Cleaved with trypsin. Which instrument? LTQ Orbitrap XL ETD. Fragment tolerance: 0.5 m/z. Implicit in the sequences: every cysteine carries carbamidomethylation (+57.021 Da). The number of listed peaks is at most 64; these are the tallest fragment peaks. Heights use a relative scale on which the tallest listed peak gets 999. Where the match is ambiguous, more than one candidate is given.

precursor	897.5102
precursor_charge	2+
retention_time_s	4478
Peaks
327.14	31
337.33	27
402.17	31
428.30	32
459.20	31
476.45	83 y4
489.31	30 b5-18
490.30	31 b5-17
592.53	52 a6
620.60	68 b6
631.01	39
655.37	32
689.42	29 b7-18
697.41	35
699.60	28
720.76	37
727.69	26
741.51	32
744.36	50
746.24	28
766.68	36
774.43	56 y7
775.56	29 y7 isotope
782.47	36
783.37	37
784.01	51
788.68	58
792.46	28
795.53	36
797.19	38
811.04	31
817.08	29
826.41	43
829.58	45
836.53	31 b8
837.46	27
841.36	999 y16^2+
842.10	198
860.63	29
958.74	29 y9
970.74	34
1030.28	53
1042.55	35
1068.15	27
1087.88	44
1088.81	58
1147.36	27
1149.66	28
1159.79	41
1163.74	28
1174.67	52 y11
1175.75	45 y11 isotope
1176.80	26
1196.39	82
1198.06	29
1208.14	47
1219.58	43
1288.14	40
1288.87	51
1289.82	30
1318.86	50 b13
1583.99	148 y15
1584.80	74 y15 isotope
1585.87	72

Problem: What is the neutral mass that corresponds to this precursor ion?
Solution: Multiplying (m/z − 1.00728) by 2 gives a neutral mass of 1793.006 Da.

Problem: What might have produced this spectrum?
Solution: IPPAQLSEAIQAVLTSR
Confidence: 0.99

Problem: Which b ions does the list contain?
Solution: b6, b8 and b13.

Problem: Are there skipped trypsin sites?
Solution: No site was missed.

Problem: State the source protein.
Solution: Ribosomal protein (C4B63_132g76, A0A2V2UPW5), residues 4 to 20.